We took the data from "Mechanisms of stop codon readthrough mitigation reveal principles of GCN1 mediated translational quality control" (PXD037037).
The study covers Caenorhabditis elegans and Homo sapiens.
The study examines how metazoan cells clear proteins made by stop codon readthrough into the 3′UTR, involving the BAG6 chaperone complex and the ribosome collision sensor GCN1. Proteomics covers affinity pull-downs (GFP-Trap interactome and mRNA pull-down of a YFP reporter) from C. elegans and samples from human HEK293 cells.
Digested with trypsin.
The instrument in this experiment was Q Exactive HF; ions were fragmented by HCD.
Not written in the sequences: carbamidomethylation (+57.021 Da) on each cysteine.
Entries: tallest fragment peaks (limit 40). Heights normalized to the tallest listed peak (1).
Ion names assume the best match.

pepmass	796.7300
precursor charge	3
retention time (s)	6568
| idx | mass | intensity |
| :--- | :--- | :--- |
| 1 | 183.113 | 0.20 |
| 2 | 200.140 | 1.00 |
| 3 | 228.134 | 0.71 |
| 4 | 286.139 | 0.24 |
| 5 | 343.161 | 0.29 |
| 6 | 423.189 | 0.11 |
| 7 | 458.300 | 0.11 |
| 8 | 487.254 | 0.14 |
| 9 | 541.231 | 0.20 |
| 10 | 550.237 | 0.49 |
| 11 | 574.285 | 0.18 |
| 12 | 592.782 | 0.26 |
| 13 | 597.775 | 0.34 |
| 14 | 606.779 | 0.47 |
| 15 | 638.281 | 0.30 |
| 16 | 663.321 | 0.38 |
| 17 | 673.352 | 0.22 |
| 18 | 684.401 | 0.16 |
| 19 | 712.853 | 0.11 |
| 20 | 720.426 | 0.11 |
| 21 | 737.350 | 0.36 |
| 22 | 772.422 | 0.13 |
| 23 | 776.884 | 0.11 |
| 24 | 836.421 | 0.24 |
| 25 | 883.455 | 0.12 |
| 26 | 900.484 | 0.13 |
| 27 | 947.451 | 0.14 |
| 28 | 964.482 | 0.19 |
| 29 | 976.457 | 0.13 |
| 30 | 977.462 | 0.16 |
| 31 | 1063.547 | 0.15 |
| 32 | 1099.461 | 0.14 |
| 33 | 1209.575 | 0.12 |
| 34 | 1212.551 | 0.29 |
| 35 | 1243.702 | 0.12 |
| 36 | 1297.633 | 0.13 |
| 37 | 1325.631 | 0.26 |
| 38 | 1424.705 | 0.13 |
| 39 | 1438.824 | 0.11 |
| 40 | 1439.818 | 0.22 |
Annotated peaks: 423.189 [y3+ +M[Oxidation]EK], 638.281 [y5+ +SQ], 737.350 [y6+ +V], 836.421 [y7+ +V], 964.482 [y8+ +Q], 1063.547 [y9+ +V], 1099.461 [b9+], 550.237 [b9++], 1212.551 [b10+ +L], 606.779 [b10++], 1325.631 [b11+ +L], 663.321 [b11++], 1424.705 [b12+ +V], 712.853 [b12++], 776.884 [b13++ +Q], 487.254 [y4-CH4SO+], 574.285 [y5-CH4SO+], 673.352 [y6-CH4SO+], 772.422 [y7-CH4SO+], 900.484 [y8-CH4SO+], 947.451 [y8-NH3+], 541.231 [b9-H2O++], 597.775 [b10-H2O++], 1297.633 [a11+], 200.140 [int(VQ-CO)], 228.134 [int(VQ)]
Proposed peptide: MMHTRPEESLLVQVVSQM[Oxidation]EK
Match confidence: fairly high, 90%
Other possibilities: none in contention
Mods: oxidation on M18 | Elemental formula: C100H170N28O33S3 | Error: +1.4 ppm | Explained intensity: 75% | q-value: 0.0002